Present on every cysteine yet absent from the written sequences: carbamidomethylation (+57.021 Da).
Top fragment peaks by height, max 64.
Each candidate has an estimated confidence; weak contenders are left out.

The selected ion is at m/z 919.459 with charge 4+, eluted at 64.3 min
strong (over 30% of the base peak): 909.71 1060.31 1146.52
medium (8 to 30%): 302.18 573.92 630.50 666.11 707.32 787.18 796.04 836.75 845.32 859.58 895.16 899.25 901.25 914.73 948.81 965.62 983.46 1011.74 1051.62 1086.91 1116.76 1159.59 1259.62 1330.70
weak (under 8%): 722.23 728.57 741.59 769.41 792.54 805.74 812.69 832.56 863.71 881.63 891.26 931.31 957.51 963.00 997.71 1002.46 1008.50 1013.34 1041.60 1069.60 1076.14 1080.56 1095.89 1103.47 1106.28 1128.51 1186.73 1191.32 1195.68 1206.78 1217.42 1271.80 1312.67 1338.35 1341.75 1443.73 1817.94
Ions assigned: 302.18 -> y2; 1206.78 -> y10; 899.25 -> y16^2+; 963.00 -> y18^2+; 1011.74 -> y19^2+; 1060.31 -> y20^2+; 707.32 -> y20^3+; 1116.76 -> y21^2+; 983.46 -> b10; 1146.52 -> b11; 573.92 -> b11^2+; 1259.62 -> b12; 1330.70 -> b13; 666.11 -> b13^2+; 1443.73 -> b14; 1041.60 -> y9-H2O; 769.41 -> b8-H2O; 1128.51 -> b11-H2O; 1312.67 -> b13-H2O; 630.50 -> y5 or b12^2+
First choice: SPDEGAETPVYLALLPPGANGPHGQFVSDKTVQPW - very likely, 90%
PTMs: none
Share of listed intensity explained: 50%
Cleavages seen: 11 of 34
Organism: Pogona vitticeps
Neutral mass: 3673.807 Da
Order taken from the database: S1-V10, G18-A19, N20-Q25, F26-Q33, P34-W35

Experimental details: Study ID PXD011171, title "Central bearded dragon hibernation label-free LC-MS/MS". In terms of species, the sample is from Pogona vitticeps. Tissue homogenized in RIPA buffer with protease inhibitors, trypsin digestion, nanoLC C18 60 min gradient, Orbitrap Fusion Lumos positive DDA, HCD with ion-trap MS2, label-free quantification, Mascot search. Cleaved with trypsin. The measurements were made on Orbitrap Fusion Lumos. The fragment scans are low resolution (about ±0.5 m/z).